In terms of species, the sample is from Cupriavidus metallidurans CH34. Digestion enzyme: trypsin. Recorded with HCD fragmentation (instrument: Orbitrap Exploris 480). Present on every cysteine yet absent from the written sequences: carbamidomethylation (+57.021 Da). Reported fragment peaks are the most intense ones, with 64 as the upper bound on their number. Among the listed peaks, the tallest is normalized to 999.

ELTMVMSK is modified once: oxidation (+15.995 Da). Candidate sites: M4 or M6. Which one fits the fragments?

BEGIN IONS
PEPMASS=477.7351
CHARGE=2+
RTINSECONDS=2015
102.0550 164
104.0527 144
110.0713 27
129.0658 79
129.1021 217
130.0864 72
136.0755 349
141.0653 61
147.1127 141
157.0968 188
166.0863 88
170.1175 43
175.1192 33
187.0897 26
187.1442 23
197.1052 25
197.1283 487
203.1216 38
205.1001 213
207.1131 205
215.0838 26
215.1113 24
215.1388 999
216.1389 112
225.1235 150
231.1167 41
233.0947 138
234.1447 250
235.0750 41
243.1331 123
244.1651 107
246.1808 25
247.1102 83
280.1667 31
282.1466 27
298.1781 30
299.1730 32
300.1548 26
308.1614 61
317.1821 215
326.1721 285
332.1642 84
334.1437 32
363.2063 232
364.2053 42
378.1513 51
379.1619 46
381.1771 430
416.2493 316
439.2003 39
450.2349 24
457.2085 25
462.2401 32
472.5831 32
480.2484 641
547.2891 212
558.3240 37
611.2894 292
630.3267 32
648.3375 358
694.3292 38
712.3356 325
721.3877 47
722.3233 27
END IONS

The fragment evidence, y3 at 381.1771 and y4 at 480.2484, agrees with M6 but not with M4. Assigned site M6: ELTMVM[Oxidation]SK.

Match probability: 99%
Annotated peaks: 102.0550 -> a1; 104.0527 -> imm. M; 129.1021 -> y1-H2O; 130.0864 -> y1-NH3; 147.1127 -> y1; 203.1216 -> internal MV-CO; 205.1001 -> internal TM-CO; 215.0838 -> internal TM-H2O; 215.1388 -> a2; 225.1235 -> b2-H2O; 231.1167 -> internal MV; 233.0947 -> internal TM; 234.1447 -> y2; 235.0750 -> internal M[Oxidation]S; 243.1331 -> b2; 247.1102 -> internal VM[Oxidation]; 317.1821 -> y3-CH4SO; 326.1721 -> b3-H2O; 332.1642 -> internal TMV; 334.1437 -> internal VM[Oxidation]S; 378.1513 -> internal MVM[Oxidation]; 381.1771 -> y3; 416.2493 -> y4-CH4SO; 457.2085 -> b4-H2O; 462.2401 -> y4-H2O; 480.2484 -> y4; 547.2891 -> y5-CH4SO; 611.2894 -> y5; 648.3375 -> y6-CH4SO; 694.3292 -> y6-H2O; 712.3356 -> y6